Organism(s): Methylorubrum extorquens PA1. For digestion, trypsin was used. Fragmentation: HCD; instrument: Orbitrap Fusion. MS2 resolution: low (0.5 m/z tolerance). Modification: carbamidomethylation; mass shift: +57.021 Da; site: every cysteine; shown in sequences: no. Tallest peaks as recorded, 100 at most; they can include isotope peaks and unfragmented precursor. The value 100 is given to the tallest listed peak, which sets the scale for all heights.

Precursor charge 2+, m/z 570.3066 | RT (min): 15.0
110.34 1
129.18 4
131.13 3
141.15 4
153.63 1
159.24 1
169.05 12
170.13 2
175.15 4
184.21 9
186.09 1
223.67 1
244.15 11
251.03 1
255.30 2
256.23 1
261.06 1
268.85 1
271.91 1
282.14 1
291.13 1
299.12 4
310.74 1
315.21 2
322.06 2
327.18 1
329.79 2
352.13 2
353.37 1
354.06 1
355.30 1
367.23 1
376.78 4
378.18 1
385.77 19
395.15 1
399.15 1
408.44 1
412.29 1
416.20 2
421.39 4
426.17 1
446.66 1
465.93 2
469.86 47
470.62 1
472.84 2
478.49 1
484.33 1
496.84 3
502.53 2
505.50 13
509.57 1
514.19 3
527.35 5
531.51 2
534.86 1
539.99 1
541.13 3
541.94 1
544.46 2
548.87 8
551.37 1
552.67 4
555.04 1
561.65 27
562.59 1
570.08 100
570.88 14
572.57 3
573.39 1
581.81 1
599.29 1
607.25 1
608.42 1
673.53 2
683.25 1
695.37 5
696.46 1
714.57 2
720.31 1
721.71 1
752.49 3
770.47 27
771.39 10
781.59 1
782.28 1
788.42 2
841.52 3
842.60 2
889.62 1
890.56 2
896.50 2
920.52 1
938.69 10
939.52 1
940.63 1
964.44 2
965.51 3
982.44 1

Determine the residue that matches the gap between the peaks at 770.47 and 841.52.
Gap: 71.05 | Match: alanine (A) | Residue mass: 71.04

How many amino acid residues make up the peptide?
11 amino acid residues.

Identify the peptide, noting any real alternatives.
(+43.01)-SAPAPEKTAPK - 0.85; else anything else - 0.15

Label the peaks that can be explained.
129.18 y1-H2O, 131.13 b1, 184.21 b2-H2O, 244.15 y2, 299.12 b3, 315.21 y3, 352.13 b4-H2O, 385.77 y7^2, 416.20 y4, 421.39 y8^2, 469.86 y9^2, 505.50 y10^2, 527.35 y5-NH3, 544.46 y5, 561.65 p-H2O^2, 752.49 y7-H2O, 770.47 y7, 771.39 y7+i, 841.52 y8, 842.60 y8+i, 896.50 b9, 920.52 y9-H2O, 938.69 y9, 939.52 y9+i

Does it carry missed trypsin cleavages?
Uncut after K7; total 1.

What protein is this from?
Acetyltransferase component of pyruvate dehydrogenase complex (KEC54_15665, A0AAX3WAR2), residues 204 to 214 (shared; other genes: 1).

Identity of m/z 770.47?
m/z: 770.47 | Ion: y7 | Description: the last 7 residues (PEKTAPK), charge 1+